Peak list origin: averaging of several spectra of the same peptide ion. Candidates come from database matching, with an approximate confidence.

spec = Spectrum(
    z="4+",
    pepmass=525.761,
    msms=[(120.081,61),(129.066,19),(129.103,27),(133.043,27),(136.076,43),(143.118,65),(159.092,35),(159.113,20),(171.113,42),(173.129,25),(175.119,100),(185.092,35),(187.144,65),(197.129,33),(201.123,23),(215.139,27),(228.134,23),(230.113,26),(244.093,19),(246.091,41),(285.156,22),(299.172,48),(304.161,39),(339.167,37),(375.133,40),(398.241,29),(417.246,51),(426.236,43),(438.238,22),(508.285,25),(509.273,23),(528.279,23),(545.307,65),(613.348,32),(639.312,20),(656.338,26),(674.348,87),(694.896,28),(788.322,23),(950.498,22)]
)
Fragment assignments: 175.119 y1, 304.161 y2, 417.246 y3, 545.307 y4, 674.348 y5, 246.091 b2, 375.133 b3, 528.279 y4-NH3, 656.338 y5-H2O
Match: MNELMALHTGQSLEQIER (probable)
Calculated mass: 2099.0140 Da | Protein match: ATP-dependent Clp protease proteolytic subunit (clpP, P0A6G7) | Residues: 163-180 | Protein's organism: Escherichia coli | Order taken from the database: M1-N2, L4-L13

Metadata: Species of origin: Escherichia coli. Fragmentation | HCD.